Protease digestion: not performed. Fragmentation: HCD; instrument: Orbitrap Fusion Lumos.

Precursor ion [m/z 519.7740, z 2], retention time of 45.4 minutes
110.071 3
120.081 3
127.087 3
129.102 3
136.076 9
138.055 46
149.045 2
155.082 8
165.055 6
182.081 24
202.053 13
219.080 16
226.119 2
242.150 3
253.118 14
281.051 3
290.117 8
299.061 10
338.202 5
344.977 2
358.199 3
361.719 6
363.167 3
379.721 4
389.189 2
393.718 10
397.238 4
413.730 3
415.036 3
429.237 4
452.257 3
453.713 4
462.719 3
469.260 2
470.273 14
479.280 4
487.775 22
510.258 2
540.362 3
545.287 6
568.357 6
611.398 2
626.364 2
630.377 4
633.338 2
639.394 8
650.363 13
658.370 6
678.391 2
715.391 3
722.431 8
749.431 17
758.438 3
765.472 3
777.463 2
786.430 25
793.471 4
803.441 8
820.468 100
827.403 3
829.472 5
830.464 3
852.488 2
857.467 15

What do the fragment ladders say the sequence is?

The precursor sits at m/z 519.7740 with charge 2+, so the neutral mass is 1037.533 Da.

y series, read from the C-terminus, starting from water plus a proton (19.018):
y1 182.081: +163.063 = Y
y2 253.118: +71.037 = A
y 650.363: +397.245 = a gap that this step does not resolve
y 749.431: +99.068 = V
y 820.468: +71.037 = A
Last y ion to MH+: 218.07 = a gap consistent with A + M(+15.99), or M + S

b series from the N-terminal end, starting value H+ (1.007):
b2 219.080: +218.073 = a gap consistent with A + M(+15.99), or M + S
b3 290.117: +71.037 = A
b4 389.189: +99.072 = V
b5 545.287: +156.098 = R
b6 658.370: +113.083 = L/I
b7 786.430: +128.060 = Q
b8 857.467: +71.037 = A
From the final b ion to the full peptide (MH+, water subtracted): 163.06 = Y

Together the steps give (218.073 Da)AVRLQAY, with each open stretch written as its mass. Leu and Ile weigh the same, so both are written L.

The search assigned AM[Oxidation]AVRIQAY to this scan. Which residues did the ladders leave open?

AM[Oxidation] weighs 218.073, for the gap of 218.073.
Calculated mass 1037.533 Da; observed 1037.533 Da.

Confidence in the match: firm, 99%
Marked peaks:
ion	m/z
imm Y	136.076
b2-CH4SO	155.082
y1	182.081
b2	219.080
b3-CH4SO	226.119
internal IQ	242.150
y2	253.118
b3	290.117
y3-H2O	363.167
b4	389.189
b7(2+)	393.718
b8(2+)	429.237
p-CH4SO(2+)	487.775
b5	545.287
a6	630.377
y5-NH3	633.338
y5	650.363
b6	658.370
b7-CH4SO	722.431
y6	749.431
a7	758.438
b7	786.430
b8-CH4SO	793.471
y7-NH3	803.441
y7	820.468
a8	829.472
b8	857.467